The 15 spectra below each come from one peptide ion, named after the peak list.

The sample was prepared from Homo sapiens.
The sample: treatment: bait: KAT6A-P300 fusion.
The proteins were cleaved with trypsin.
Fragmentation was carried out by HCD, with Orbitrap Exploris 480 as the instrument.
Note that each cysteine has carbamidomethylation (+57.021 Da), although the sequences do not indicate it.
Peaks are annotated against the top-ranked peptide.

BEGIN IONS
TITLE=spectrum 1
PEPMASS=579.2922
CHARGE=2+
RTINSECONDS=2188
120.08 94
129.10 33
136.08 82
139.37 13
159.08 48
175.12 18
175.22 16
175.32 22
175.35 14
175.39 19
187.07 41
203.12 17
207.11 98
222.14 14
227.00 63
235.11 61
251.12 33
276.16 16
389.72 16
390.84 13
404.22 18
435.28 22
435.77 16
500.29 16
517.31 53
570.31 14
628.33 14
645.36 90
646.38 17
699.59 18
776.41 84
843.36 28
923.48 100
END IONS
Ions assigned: 175.12 y1, 276.16 y2, 404.22 y3, 517.31 y4, 645.36 y5, 776.41 y6, 923.48 y7, 235.11 b2, 500.29 y4-NH3, 207.11 a2, 120.08 imm. F, 136.08 imm. Y
Leading candidate: AYFMQLQTR
Conf.: very strong, 99%
Close rivals: nothing close

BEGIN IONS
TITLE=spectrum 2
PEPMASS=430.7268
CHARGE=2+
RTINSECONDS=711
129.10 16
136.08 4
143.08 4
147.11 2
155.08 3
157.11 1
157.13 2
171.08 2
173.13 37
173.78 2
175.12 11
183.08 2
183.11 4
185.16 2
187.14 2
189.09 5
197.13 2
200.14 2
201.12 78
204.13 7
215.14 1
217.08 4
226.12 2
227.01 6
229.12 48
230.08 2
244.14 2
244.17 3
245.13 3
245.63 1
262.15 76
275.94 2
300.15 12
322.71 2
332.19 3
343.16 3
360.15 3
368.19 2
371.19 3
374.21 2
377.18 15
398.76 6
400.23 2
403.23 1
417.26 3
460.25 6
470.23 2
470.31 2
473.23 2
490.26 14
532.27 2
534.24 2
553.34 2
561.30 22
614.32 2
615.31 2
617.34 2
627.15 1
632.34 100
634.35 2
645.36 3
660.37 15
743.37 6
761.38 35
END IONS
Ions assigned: 175.12 y1, 262.15 y2, 377.18 y3, 490.26 y4, 245.63 y4++, 561.30 y5, 632.34 y6, 761.38 y7, 229.12 b2, 300.15 b3, 371.19 b4, 157.11 y1-H2O, 245.13 y2-NH3, 360.15 y3-NH3, 473.23 y4-NH3, 614.32 y6-H2O, 615.31 y6-NH3, 743.37 y7-H2O, 201.12 a2, 143.08 int(AA)
Leading candidate: VEAALDSR
Conf.: very strong, 99%
Close rivals: nothing close

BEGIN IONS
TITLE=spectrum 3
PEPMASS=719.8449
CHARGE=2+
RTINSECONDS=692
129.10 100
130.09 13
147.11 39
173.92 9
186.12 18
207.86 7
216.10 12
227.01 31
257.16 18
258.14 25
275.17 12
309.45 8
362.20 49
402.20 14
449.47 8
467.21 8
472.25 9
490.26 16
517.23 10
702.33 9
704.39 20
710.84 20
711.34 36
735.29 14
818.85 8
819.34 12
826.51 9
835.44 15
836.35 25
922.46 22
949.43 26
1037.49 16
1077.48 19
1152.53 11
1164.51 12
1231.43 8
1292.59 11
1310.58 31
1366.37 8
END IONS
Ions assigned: 147.11 y1, 275.17 y2, 362.20 y3, 490.26 y4, 704.39 y6, 835.44 y7, 922.46 y8, 1037.49 y9, 1152.53 y10, 1310.58 y12, 186.12 b2, 402.20 b4, 517.23 b5, 735.29 b7, 836.35 b8, 949.43 b9, 1077.48 b10, 1164.51 b11, 1292.59 b12, 129.10 y1-H2O, 130.09 y1-NH3, 257.16 y2-H2O, 258.14 y2-NH3, 472.25 y4-H2O, 710.84 parent-H2O++, 711.34 parent-NH3++, 216.10 int(QS)
Leading candidate: KGTDDSMTLQSQK
Conf.: very strong, 99%
Close rivals: nothing close

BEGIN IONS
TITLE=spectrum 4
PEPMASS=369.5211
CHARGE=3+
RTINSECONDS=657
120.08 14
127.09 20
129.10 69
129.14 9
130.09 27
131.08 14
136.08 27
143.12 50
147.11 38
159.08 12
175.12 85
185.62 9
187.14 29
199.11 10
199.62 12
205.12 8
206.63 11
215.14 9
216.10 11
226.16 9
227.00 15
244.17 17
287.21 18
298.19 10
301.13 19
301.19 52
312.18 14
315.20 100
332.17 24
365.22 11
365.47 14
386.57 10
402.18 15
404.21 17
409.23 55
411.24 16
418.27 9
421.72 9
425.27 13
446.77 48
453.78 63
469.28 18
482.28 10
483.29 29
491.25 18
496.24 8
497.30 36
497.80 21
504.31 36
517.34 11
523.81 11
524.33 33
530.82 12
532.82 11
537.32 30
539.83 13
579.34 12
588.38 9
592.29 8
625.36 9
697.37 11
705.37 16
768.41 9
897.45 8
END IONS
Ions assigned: 147.11 y1, 404.21 y4, 491.25 y5, 592.29 y6, 705.37 y7, 421.72 y8++, 402.18 b3, 129.10 y1-H2O, 130.09 y1-NH3, 136.08 imm. Y
Leading candidate: TYHLTSAGEK
Conf.: strong, 90%
Close rivals: nothing close

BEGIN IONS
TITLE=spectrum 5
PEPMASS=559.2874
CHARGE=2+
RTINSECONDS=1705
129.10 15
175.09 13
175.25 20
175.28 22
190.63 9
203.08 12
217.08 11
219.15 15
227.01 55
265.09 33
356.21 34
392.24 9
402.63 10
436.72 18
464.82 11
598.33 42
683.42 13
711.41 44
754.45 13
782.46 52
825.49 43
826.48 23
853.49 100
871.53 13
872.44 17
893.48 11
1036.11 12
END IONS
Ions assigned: 265.09 y2, 598.33 b5, 711.41 b6, 356.21 b6++, 782.46 b7, 853.49 b8, 683.42 a6, 825.49 a8, 175.09 int(AM-CO), 203.08 int(AM)
Leading candidate: RAIEQLAAMD
Conf.: strong, 90%
Close rivals: nothing close

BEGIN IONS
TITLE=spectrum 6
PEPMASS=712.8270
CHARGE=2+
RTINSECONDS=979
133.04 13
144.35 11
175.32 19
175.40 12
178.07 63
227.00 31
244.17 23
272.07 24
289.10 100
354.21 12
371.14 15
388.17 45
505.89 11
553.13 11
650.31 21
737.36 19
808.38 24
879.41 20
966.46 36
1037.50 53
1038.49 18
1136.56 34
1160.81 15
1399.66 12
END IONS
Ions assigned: 244.17 y2, 650.31 y5, 737.36 y6, 808.38 y7, 879.41 y8, 966.46 y9, 1037.50 y10, 1136.56 y11, 289.10 b2, 388.17 b3, 272.07 b2-NH3, 371.14 b3-NH3, 133.04 a1
Leading candidate: CQVASAASYDQPK
Conf.: very strong, 99%
Close rivals: nothing close

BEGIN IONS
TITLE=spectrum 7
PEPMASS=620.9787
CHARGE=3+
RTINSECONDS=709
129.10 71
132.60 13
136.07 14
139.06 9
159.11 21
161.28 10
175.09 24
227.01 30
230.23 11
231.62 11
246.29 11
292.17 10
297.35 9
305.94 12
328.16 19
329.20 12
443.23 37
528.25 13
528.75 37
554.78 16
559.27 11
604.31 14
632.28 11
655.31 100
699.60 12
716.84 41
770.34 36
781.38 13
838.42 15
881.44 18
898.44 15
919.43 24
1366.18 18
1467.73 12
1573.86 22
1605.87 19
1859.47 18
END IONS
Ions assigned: 329.20 y3, 443.23 y4, 655.31 y6, 328.16 y6++, 770.34 y7, 898.44 y8, 716.84 y13++, 159.11 a2, 136.07 imm. Y
Leading candidate: VSNKGLNSYKDPDNPGR
Conf.: strong, 90%
Close rivals: nothing close

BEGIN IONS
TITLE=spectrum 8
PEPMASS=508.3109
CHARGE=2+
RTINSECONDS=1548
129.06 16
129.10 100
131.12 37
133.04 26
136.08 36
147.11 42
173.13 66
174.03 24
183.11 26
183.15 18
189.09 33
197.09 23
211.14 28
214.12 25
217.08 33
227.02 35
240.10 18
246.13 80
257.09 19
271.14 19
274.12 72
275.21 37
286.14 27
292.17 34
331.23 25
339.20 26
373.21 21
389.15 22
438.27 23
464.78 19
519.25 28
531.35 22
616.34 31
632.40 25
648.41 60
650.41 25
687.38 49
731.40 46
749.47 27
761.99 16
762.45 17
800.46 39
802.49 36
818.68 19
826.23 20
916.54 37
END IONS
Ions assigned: 147.11 y1, 331.23 y3, 531.35 y5, 632.40 y6, 802.49 y8, 916.54 y9, 214.12 b2, 271.14 b3, 129.10 y1-H2O, 197.09 b2-NH3
Leading candidate: VNGLTTVALK
Conf.: very strong, 99%
Close rivals: nothing close

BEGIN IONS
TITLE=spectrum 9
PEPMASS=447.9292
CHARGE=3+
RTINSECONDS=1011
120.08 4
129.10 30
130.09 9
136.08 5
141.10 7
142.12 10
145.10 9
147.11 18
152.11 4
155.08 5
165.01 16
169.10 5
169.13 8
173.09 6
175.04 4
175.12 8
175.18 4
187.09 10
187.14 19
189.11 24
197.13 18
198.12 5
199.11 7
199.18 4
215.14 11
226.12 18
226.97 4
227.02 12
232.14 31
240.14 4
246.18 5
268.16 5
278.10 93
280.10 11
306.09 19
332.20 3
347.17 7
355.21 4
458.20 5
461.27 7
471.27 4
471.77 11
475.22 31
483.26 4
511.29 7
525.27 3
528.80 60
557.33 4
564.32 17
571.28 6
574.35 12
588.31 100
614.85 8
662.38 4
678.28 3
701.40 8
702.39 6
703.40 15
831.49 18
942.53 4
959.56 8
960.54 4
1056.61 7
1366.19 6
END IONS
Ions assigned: 147.11 y1, 246.18 y2, 461.27 y4, 574.35 y5, 703.40 y6, 831.49 y7, 959.56 y8, 1056.61 y9, 528.80 y9++, 564.32 y10++, 614.85 y11++, 215.14 b2, 511.29 b5, 129.10 y1-H2O, 130.09 y1-NH3, 557.33 y5-NH3, 942.53 y8-NH3, 471.27 y8-H2O++, 471.77 y8-NH3++, 197.13 b2-H2O, 268.16 b3-H2O, 187.14 a2
Leading candidate: LTAPQKELSQVK
Conf.: very strong, 99%
Close rivals: nothing close

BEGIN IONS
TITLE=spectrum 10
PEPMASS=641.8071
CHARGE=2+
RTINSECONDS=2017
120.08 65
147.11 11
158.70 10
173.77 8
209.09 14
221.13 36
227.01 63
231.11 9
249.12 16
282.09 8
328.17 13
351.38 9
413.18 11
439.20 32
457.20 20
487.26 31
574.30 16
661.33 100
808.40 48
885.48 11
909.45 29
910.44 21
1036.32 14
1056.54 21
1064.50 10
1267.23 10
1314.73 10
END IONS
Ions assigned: 487.26 y5, 574.30 y6, 661.33 y7, 808.40 y8, 909.45 y9, 209.09 b2-H2O, 221.13 int(FT-CO), 231.11 int(FT-H2O), 249.12 int(FT), 120.08 imm. F
Leading candidate: EPFTFSSPASGR
Conf.: strong, 90%
Close rivals: nothing close

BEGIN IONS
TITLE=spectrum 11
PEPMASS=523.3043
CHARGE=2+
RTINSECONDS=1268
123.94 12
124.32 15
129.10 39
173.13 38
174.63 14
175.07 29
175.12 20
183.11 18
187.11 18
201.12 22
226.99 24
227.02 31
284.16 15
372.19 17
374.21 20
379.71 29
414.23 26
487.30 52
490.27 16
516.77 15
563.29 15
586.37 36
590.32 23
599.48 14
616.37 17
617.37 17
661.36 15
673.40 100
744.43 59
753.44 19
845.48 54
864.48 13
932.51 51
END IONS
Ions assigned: 175.12 y1, 374.21 y3, 487.30 y4, 586.37 y5, 673.40 y6, 744.43 y7, 845.48 y8, 932.51 y9, 201.12 b2, 414.23 y8-H2O++, 183.11 b2-H2O, 284.16 b3-H2O, 173.13 a2, 187.11 int(SV)
Leading candidate: LSTASVIQAR
Conf.: very strong, 99%
Close rivals: nothing close

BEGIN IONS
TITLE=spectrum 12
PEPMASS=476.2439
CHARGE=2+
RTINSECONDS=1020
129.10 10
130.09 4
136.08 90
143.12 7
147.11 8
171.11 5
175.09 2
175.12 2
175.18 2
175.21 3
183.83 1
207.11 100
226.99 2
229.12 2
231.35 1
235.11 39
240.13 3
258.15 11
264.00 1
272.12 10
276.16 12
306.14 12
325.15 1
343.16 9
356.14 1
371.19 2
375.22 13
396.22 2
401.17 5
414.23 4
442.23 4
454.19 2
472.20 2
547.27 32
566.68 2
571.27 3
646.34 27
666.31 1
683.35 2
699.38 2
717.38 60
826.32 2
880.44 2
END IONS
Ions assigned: 147.11 y1, 276.16 y2, 375.22 y3, 547.27 y5, 646.34 y6, 717.38 y7, 880.44 y8, 235.11 b2, 306.14 b3, 129.10 y1-H2O, 130.09 y1-NH3, 258.15 y2-H2O, 207.11 a2, 143.12 int(AV-CO), 171.11 int(AV), 229.12 int(VE), 272.12 int(VGD), 343.16 int(AVGD), 371.19 int(VGDV), 401.17 int(GDVE), 136.08 imm. Y
Leading candidate: AYAVGDVEK
Conf.: very strong, 99%
Close rivals: nothing close

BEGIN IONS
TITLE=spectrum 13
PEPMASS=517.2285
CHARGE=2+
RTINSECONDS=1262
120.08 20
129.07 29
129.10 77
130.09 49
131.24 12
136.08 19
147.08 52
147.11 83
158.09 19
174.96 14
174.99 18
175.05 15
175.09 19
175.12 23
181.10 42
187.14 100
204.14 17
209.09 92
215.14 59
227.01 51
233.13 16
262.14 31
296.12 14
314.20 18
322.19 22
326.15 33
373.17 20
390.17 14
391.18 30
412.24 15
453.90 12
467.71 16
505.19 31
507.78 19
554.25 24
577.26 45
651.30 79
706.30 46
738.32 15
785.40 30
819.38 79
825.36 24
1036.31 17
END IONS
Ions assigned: 147.11 y1, 262.14 y2, 391.18 y3, 554.25 y4, 651.30 y5, 326.15 y5++, 738.32 y6, 825.36 y7, 209.09 b2, 296.12 b3, 129.10 y1-H2O, 130.09 y1-NH3, 373.17 y3-H2O, 181.10 a2, 505.19 int(PYED), 136.08 imm. Y
Leading candidate: [Gln->pyro-Glu]-QPSSPYEDK
Conf.: very strong, 99%
Close rivals: nothing close

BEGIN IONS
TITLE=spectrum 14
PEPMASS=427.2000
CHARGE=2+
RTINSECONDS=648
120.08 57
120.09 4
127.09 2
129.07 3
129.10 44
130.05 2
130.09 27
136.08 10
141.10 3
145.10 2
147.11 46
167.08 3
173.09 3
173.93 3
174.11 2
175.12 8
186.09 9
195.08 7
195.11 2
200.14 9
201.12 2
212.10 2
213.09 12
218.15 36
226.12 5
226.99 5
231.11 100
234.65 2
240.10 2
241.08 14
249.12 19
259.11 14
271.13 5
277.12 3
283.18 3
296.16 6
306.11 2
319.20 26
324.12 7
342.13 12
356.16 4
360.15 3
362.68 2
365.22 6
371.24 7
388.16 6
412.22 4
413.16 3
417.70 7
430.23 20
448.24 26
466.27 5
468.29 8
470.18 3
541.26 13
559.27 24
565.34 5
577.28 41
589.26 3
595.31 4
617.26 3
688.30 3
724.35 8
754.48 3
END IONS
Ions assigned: 147.11 y1, 218.15 y2, 319.20 y3, 448.24 y4, 577.28 y5, 724.35 y6, 362.68 y6++, 277.12 b2, 129.10 y1-H2O, 130.09 y1-NH3, 200.14 y2-H2O, 201.12 y2-NH3, 430.23 y4-H2O, 559.27 y5-H2O, 259.11 b2-H2O, 249.12 a2, 145.10 int(TA-CO), 173.09 int(TA), 120.08 imm. F
Leading candidate: EFEETAK
Conf.: very strong, 99%
Close rivals: nothing close

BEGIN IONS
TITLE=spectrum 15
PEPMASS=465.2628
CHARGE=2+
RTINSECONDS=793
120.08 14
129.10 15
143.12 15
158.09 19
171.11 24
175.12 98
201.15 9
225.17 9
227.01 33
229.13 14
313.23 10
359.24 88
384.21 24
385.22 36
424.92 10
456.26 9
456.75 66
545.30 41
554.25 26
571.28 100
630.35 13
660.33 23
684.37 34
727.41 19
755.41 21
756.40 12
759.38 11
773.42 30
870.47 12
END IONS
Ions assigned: 175.12 y1, 359.24 y3, 545.30 y5, 660.33 y6, 773.42 y7, 385.22 b3, 456.26 b4, 571.28 b5, 684.37 b6, 755.41 b7, 158.09 y1-NH3, 229.13 y2-NH3, 756.40 y7-NH3, 554.25 b5-NH3, 727.41 a7, 456.75 parent-NH3++
Leading candidate: RLDADLAR
Conf.: very strong, 99%
Close rivals: nothing close